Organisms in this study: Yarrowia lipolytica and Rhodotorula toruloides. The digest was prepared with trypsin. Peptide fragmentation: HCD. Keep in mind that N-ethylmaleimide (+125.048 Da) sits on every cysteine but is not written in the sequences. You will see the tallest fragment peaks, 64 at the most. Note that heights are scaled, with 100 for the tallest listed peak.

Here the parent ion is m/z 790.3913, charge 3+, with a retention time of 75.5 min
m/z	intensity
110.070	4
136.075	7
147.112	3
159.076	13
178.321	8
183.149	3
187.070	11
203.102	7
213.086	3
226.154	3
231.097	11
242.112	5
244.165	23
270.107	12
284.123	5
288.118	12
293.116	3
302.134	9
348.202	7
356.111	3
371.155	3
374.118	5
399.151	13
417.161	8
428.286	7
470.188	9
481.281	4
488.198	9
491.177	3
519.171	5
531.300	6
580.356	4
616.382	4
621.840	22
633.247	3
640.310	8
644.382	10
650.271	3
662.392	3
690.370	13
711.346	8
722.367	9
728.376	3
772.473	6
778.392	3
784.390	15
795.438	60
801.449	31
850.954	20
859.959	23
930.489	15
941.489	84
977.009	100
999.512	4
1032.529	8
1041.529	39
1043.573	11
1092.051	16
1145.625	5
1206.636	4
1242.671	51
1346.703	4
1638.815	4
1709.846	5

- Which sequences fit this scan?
  1. DATEAYEPIHPPGTLEQYLPK - confident, 99%

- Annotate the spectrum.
  imm H 110.070; imm Y 136.075; y1 147.112; a2 159.076; b2 187.070; int TE-CO 203.102; int TE-H2O 213.086; y2-H2O 226.154; int TE 231.097; y2 244.165; b3-H2O 270.107; int ATE-H2O 284.123; b3 288.118; int ATE 302.134; int PIH 348.202; b4-H2O 399.151; b4 417.161; b5-H2O 470.188; b5 488.198; y11 2+ 621.840; b6-H2O 633.247; y12 2+ 690.370; y19 3+ 728.376; prec-H2O 3+ 784.390; y14 2+ 795.438; y15-H2O 2+ 850.954; y15 2+ 859.959; y16 2+ 941.489; y17 2+ 977.009; y18-H2O 2+ 1032.529; y18 2+ 1041.529; y19 2+ 1092.051; y10 1145.625; y11 1242.671